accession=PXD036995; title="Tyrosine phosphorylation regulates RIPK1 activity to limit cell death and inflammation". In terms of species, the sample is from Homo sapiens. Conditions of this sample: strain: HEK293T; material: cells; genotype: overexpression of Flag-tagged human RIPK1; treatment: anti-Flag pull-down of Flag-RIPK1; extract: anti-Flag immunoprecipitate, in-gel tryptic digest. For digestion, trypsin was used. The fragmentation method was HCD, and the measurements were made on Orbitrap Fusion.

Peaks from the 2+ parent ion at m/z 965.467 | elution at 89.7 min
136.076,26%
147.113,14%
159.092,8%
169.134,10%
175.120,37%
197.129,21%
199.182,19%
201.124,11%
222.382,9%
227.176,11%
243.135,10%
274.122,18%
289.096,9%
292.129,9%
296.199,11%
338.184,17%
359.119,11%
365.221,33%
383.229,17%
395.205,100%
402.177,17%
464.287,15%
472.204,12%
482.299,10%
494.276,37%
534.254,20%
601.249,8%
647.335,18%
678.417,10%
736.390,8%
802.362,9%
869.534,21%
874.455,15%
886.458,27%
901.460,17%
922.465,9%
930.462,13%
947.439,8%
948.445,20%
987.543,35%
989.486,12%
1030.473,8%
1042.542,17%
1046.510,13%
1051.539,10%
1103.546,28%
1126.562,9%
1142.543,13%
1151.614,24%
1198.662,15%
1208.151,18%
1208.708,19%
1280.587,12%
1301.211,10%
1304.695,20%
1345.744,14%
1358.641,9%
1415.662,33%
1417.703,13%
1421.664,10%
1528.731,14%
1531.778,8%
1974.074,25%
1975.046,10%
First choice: LC[Carbamidomethyl]QLGSEFC[Carbamidomethyl]ELEVFAK
Assignment confidence: high, 99%
Modifications: carbamidomethylation on C2 and carbamidomethylation on C9; Formula: C85H132N20O27S2; Intensity explained: 16%; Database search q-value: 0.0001; Species: Homo sapiens; Precursor neutral mass: 1928.919 Da
Explained peaks:
y3	365.221
y12	1415.662
b2	274.122
b3	402.177
y4	464.287
y1	147.113
y13	1528.731
y9	1142.543
y2-17	201.124
y11	1358.641